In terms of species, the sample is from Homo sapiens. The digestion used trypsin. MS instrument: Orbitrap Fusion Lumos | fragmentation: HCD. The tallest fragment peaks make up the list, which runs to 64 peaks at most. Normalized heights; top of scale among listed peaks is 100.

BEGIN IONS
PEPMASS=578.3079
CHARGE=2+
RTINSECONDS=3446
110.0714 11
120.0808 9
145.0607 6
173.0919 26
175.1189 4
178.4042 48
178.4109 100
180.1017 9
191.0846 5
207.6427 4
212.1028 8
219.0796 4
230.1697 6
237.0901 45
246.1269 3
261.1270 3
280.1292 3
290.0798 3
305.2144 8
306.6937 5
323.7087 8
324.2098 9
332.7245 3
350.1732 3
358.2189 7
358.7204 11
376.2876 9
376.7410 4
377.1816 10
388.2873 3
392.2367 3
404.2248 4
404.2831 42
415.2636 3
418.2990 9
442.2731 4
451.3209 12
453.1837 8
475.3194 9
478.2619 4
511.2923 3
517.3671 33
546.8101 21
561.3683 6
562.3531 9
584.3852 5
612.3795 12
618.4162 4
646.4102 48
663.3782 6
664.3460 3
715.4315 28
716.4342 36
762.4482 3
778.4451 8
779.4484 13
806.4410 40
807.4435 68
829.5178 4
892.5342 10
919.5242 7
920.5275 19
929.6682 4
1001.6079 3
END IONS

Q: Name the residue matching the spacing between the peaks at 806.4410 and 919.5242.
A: Peak-to-peak difference 113.0832; matches leucine or isoleucine (L/I), residue mass 113.0841.

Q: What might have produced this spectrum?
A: [+304.2071]-VLEC[+57.0215]LM[+15.9949]A 98%

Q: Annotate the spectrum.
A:
173.09 y2-CH4SO
219.08 y2-H2O
237.09 y2
305.21 cleaved tag
350.17 y3
376.29 a1
404.28 b1
517.37 b2
618.42 a3
646.41 b3
778.45 a4
806.44 b4
919.52 b5

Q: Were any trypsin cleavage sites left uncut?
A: None were missed.

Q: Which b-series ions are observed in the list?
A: b1, b2, b3, b4 and b5.